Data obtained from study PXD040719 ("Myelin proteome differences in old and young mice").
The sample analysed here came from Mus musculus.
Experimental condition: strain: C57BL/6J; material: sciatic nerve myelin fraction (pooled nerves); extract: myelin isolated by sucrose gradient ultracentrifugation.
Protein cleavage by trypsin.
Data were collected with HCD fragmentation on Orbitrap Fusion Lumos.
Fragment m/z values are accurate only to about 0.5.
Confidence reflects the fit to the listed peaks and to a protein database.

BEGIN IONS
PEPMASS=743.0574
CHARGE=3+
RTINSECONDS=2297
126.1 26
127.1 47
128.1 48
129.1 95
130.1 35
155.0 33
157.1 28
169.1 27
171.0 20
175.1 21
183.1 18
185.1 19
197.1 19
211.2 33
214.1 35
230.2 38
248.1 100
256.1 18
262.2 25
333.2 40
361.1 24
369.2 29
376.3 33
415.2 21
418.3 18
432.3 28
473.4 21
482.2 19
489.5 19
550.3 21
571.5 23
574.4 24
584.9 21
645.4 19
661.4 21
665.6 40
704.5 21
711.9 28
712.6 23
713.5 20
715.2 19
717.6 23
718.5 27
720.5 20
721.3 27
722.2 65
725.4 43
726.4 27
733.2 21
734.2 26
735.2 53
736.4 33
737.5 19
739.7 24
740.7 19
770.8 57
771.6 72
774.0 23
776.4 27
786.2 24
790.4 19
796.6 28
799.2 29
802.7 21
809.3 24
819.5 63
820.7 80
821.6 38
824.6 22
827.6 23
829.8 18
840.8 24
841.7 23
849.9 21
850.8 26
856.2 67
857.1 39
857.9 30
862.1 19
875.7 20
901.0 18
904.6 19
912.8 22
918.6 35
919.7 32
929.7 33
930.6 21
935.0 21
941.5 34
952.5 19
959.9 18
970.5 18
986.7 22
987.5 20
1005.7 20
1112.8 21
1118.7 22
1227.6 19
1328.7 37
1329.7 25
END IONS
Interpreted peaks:
ion	m/z
a2+ or y1-H2O+	129.1
b2+	157.1
b3+	256.1
y6+	574.4
y7+	661.4
y8+	718.5
y15++	721.3
y16++	770.8
y9+	819.5
y17++	820.7
b17++	827.6
y18++	856.2
y10+	918.6
y19++	929.7
y20++	986.7
y12+	1112.8
y13+	1227.6
y14+	1328.7
y14+ 13C	1329.7
Plausible peptides: {"GVVNFAVVITDGHVTGSPCGGIK": 0.99}
Modifications: none; Theoretical neutral mass: 2226.1467 Da; Mass error: +1.7 ppm; Share of listed intensity explained: 24%; Bond coverage: 15 of 22; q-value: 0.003; Precursor neutral mass: 2226.150 Da; Order taken from the database: G1-V2, G12-H13, P18-K23